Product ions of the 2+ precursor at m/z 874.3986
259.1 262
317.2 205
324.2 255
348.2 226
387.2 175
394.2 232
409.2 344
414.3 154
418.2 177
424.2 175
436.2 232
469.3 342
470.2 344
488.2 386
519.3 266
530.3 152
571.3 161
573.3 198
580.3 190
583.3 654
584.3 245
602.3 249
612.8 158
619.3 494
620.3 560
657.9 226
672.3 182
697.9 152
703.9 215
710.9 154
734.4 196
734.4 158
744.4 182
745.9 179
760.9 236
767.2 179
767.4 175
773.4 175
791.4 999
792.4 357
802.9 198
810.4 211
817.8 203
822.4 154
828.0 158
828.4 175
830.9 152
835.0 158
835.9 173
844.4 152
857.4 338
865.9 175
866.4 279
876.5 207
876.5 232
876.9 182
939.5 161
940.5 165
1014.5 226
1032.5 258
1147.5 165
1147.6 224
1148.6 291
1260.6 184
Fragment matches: 791.4 is y7, 583.3 is b6-H2O, 619.3 is y5, 488.2 is b5, 792.4 is y7 M+1, 470.2 is b5-H2O, 259.1 is b3, 1032.5 is y9, 1014.5 is b10, 1147.6 is y10, 573.3 is a6, 734.4 is y6, 1260.6 is y11, 387.2 is b4, 940.5 is b9-NH3, 939.5 is b9-H2O, 844.4 is b8
Likeliest peptide: GSNQTIDQLGDTFHNT (99%)
Modified residues: none
Mass error: +1.0 ppm
Cleavages seen: 9 of 15
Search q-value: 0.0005
Cleavage: one end was not made by the enzyme
Order not shown by the fragments: G1-N3, T12-T16

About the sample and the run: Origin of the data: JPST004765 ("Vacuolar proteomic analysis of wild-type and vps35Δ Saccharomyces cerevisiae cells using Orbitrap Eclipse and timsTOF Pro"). Sampled organism(s): Saccharomyces cerevisiae. Experimental condition: strain: BY4741; material: isolated vacuoles; genotype: vps35 deletion; time: stationary phase. enzyme=trypsin. The fragment scans are low resolution (about ±0.5 m/z).